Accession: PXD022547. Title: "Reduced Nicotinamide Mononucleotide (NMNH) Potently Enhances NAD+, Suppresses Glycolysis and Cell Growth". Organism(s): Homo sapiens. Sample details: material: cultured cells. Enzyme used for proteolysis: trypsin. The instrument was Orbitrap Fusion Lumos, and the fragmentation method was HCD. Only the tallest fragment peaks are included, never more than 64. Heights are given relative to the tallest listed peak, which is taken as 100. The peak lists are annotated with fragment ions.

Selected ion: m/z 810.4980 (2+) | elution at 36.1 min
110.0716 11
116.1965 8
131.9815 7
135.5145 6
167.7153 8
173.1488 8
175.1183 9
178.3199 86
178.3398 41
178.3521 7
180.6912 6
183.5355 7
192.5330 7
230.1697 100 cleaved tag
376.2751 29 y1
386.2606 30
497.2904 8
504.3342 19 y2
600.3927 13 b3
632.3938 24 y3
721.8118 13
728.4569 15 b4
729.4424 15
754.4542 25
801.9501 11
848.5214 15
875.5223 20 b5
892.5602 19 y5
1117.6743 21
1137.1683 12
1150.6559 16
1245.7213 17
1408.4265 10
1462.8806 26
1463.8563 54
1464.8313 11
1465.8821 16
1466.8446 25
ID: IK[+229.1629]EQFLQQK[+229.1629], near certain
Modifications: a TMT 6/10/11-plex tag on K2 and a TMT 6/10/11-plex tag on K9
Theoretical neutral mass: 1618.9812 Da
Mass error: +0.1 ppm
Share of listed intensity explained: 31%
Protein match: Golgin subfamily A member 3 (GOLGA3, Q08378)
Residues: 841-849
Protein's organism: Homo sapiens